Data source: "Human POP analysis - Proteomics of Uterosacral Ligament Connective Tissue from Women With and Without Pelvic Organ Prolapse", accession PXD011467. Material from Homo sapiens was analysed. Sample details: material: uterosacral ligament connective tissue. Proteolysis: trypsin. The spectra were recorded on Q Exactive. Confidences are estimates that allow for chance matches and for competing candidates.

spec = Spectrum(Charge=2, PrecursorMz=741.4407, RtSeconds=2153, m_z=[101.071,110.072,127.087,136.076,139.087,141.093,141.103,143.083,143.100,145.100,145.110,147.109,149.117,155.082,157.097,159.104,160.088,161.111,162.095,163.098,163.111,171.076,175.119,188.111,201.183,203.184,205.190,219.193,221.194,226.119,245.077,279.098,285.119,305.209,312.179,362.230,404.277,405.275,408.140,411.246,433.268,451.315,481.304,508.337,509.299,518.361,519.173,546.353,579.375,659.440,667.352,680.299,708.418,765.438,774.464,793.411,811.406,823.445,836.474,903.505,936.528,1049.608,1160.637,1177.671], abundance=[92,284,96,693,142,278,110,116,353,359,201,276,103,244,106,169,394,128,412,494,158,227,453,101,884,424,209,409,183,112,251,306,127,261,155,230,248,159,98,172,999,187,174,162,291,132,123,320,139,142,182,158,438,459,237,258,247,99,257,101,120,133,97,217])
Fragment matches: 451.315: y1, 508.337: y2, 579.375: y3, 708.418: y4, 823.445: y5, 936.528: y6, 1049.608: y7, 433.268: b1, 546.353: b2, 659.440: b3, 774.464: b4, 903.505: b5, 405.275: a1, 518.361: a2, 101.071: immonium Q, 305.209: tag ion
Likeliest peptide: (itraq8)-QILDEAGK(itraq8) 0.99
Calculated mass: 1480.8711 Da | Precursor mass error: -2.8 ppm | Matched intensity: 23% | Species: Homo sapiens | Order not shown by the fragments: none